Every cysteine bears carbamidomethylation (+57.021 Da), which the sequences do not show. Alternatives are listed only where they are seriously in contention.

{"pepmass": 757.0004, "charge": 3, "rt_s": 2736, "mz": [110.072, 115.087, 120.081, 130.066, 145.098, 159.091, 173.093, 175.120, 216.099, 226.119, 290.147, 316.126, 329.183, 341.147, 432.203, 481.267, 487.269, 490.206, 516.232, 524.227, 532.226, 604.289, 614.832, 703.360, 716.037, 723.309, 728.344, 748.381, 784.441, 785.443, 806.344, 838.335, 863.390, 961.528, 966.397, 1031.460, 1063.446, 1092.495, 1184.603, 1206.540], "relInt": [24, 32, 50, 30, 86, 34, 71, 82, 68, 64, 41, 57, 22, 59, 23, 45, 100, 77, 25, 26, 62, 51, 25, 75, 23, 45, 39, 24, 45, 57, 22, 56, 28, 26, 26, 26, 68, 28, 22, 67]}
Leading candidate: TAFFHVCTQNPQDSQW[+31.9898]DR
Estimated probability: 85%
Other candidates: -
Molecular formula: C97H137N29O33S; Error: +6.1 ppm; Bond coverage: 11 of 17; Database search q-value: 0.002; Species: Homo sapiens; Stretches of unproven order: T1-A2, F3-H5, T8-Q9, S14-W16
Peaks accounted for:
  110.072 Imm-H
  120.081 Imm-F
  145.098 a2
  159.091 Imm-W
  173.093 b2
  175.120 y1
  216.099 internal SQ
  226.119 internal PQ
  290.147 y2
  341.147 internal PQD
  432.203 b7^2
  490.206 y3-18
  532.226 y8^2
  604.289 b5
  703.360 b6
  723.309 y5
  838.335 y6
  863.390 b7
  966.397 y7
  1063.446 y8
  1092.495 b9
  1206.540 b10

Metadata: The sample comes from Homo sapiens. Digestion of the proteins employed trypsin. Recorded with HCD fragmentation (instrument: Q Exactive).